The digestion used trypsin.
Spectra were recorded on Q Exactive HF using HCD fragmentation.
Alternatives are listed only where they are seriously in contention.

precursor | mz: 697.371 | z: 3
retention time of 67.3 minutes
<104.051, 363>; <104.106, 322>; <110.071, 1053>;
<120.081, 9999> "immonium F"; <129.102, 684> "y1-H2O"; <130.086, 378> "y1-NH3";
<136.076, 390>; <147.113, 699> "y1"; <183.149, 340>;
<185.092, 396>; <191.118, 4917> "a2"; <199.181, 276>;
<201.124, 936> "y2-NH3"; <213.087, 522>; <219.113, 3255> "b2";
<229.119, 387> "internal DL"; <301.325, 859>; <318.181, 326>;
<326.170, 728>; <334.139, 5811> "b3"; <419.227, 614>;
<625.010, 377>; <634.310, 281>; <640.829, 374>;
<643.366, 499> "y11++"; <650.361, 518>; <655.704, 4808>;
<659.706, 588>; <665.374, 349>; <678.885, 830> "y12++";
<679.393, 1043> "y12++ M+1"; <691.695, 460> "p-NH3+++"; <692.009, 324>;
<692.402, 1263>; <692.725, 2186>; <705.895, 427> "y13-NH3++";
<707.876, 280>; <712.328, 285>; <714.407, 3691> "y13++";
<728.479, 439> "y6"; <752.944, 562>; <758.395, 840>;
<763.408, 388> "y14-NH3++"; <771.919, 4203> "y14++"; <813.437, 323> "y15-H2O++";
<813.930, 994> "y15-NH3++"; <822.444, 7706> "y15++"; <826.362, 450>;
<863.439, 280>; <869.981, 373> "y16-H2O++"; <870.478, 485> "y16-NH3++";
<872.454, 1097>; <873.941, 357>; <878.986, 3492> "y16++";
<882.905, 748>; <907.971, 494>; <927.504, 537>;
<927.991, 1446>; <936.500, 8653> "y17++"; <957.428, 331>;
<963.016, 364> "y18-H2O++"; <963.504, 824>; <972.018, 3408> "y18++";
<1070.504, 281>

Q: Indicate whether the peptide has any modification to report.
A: No modifications to list.

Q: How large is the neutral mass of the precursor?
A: 2089.091 Da, which is the difference m/z − 1.00728 multiplied by 3.

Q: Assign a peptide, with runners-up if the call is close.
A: FADLTDAASRNAELLRQAK [very strong]

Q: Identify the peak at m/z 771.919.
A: m/z 771.919: y14++, the last 14 residues (DAASRNAELLRQAK), charge 2+.